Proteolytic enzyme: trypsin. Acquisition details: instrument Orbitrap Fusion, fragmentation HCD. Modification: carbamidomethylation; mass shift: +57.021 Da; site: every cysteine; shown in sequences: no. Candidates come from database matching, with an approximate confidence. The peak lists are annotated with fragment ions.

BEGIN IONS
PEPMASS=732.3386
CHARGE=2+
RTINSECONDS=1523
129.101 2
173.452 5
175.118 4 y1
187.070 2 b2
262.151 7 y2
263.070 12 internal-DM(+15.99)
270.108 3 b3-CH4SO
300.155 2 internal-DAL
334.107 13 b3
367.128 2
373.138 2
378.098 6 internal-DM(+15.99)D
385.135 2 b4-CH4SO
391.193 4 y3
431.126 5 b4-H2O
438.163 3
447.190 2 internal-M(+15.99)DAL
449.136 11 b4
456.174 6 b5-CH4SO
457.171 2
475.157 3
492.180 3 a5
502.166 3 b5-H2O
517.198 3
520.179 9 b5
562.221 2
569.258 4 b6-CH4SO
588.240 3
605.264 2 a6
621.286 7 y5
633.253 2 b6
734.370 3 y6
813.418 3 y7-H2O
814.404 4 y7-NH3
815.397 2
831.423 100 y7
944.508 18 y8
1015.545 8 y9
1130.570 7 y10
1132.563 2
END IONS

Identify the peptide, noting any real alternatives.
ADM(+15.99)DALPITEESR [0.99]

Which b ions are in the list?
b2, b3, b4, b5 and b6.

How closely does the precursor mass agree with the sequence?
Theoretical m/z 732.3378; mass error +1.1 ppm.